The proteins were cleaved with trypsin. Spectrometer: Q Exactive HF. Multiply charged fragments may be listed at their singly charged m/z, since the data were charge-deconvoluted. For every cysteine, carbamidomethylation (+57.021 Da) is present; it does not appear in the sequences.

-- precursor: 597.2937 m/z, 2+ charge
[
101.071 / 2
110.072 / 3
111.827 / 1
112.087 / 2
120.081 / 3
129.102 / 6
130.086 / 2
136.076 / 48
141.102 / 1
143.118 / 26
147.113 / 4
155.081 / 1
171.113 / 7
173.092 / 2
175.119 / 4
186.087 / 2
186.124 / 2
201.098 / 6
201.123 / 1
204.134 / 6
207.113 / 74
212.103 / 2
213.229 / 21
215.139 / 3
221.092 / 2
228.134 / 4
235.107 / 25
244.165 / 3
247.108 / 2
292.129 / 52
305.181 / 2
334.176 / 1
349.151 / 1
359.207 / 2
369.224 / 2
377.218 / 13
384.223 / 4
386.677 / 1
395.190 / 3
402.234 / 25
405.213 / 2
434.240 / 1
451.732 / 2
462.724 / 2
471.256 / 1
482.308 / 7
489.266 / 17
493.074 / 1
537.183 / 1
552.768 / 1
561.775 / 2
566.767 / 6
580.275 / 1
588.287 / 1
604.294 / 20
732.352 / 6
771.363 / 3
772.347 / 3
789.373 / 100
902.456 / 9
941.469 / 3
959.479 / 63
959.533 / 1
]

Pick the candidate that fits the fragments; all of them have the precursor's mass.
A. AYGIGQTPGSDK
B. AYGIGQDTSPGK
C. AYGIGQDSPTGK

C, i.e. AYGIGQDSPTGK. b and y ion matches: 12 for A, 14 for B and 16 for C.

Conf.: confident
Annotation:
imm(Q)	101.07
y1-H2O	129.10
y1-NH3	130.09
imm(Y)	136.08
internal GI-CO	143.12
y1	147.11
internal GI	171.11
internal GQ	186.09
y2-H2O	186.12
y2	204.13
a2	207.11
internal YG	221.09
internal GIG	228.13
b2	235.11
b3	292.13
y3	305.18
internal YGI	334.18
a4	377.22
y4-H2O	384.22
y8-NH3++	386.68
y8++	395.19
y4	402.23
b4	405.21
y9++	451.73
y5-H2O	471.26
y5	489.27
y11-H2O++	552.77
y11++	561.78
p-H2O++	588.29
y6	604.29
y7	732.35
y8-H2O	771.36
y8-NH3	772.35
y8	789.37
y9	902.46
y10-H2O	941.47
y10	959.48